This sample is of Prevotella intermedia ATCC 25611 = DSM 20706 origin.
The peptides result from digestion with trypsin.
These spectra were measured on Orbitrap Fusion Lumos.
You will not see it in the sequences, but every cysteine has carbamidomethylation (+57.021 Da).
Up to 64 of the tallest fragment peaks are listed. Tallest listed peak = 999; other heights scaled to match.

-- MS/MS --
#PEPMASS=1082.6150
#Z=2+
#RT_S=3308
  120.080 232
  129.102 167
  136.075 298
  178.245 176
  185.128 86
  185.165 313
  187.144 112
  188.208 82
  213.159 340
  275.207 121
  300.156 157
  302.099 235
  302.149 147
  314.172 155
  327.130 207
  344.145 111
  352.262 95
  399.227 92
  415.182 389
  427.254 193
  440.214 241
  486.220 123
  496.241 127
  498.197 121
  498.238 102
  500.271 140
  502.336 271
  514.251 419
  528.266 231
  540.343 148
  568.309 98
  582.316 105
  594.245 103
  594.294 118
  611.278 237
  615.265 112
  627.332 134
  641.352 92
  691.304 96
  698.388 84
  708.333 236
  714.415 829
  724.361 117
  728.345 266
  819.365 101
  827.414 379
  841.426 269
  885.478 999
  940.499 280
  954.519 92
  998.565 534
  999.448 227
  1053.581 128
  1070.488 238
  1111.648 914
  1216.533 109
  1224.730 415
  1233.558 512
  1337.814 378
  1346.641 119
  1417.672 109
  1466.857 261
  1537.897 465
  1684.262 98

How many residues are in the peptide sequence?
Length: 20 residues.

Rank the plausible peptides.
VLADDIAELILIGNPDNIKK, high, 99%

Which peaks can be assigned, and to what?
[(129.10, "y1-H2O"), (185.13, "internal-LA"), (185.17, "a2"), (213.16, "b2"), (275.21, "y2"), (300.16, "internal-LAD"), (302.10, "internal-ADD"), (314.17, "internal-IAE"), (327.13, "internal-NPD"), (344.15, "internal-DDI"), (399.23, "b4"), (415.18, "internal-LADD"), (427.25, "internal-IAEL"), (440.21, "internal-PDNI"), (496.24, "b5-H2O"), (502.34, "y4"), (514.25, "b5"), (568.31, "internal-PDNIK"), (627.33, "b6"), (714.42, "y6"), (827.41, "b8"), (885.48, "y8"), (940.50, "b9"), (998.57, "y9"), (1053.58, "b10"), (1111.65, "y10"), (1224.73, "y11"), (1337.81, "y12"), (1466.86, "y13"), (1537.90, "y14")]
Likely co-fragmented peptide: FKEQDQNLTEIAYFATIYAYQNNDFAK (3+, m/z 1082.52): y6 708.33, y8 999.45, y9 1070.49, y10 1233.56, y11 1346.64